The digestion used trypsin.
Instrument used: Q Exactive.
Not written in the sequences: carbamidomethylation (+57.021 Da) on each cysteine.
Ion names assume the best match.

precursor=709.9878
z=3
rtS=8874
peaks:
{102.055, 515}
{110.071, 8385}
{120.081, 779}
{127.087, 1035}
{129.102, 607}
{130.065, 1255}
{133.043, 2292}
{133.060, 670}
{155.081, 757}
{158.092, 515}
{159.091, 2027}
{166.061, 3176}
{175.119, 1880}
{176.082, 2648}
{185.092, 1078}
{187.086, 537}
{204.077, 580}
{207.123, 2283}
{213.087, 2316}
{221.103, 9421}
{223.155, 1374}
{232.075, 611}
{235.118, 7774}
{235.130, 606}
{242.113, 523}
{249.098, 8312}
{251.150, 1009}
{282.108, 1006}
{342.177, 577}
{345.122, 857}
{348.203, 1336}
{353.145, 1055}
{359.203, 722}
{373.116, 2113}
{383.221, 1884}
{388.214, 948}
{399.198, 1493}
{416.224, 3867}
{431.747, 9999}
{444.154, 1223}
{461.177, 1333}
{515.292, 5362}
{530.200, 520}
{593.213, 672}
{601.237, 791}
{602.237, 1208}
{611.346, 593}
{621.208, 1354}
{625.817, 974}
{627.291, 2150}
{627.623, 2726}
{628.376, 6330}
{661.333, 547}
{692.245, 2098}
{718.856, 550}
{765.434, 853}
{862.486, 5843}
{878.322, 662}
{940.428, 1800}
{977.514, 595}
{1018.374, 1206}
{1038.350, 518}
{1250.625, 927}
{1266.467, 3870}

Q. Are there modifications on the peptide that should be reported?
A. Yes; cyclisation to pyroglutamate on the N-terminus.

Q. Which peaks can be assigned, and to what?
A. 110.071 [H immonium], 127.087 [int(GP-CO)], 133.043 [C(cam) immonium], 155.081 [int(GP)], 158.092 [y1-NH3], 159.091 [W immonium], 175.119 [y1], 185.092 [int(PS)], 207.123 [int(HP-CO)], 213.087 [int(PD)], 221.103 [a2], 223.155 [int(HL-CO)], 232.075 [int(CA)], 235.118 [int(HP)], 242.113 [int(GPS)], 249.098 [b2], 251.150 [int(HL)], 342.177 [y3-NH3], 348.203 [int(PHL)], 359.203 [y3], 373.116 [int(PDC)], 383.221 [y7^2+], 399.198 [y4-NH3], 416.224 [y4], 431.747 [y8^2+], 444.154 [b4-NH3], 461.177 [b4], 515.292 [y5], 593.213 [a5], 611.346 [y6-NH3], 621.208 [b5], 625.817 [y11^2+], 627.291 [y16^3+], 627.623 [y16^3+ 13C], 628.376 [y6], 692.245 [b6], 718.856 [y12^2+], 765.434 [y7], 862.486 [y8], 878.322 [b7], 940.428 [y16^2+], 977.514 [y9], 1038.350 [b8], 1250.625 [y11], 1266.467 [b10]

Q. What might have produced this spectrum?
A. [-17.0265]-QHPDCAWCLDPHLVGPSR [very strong]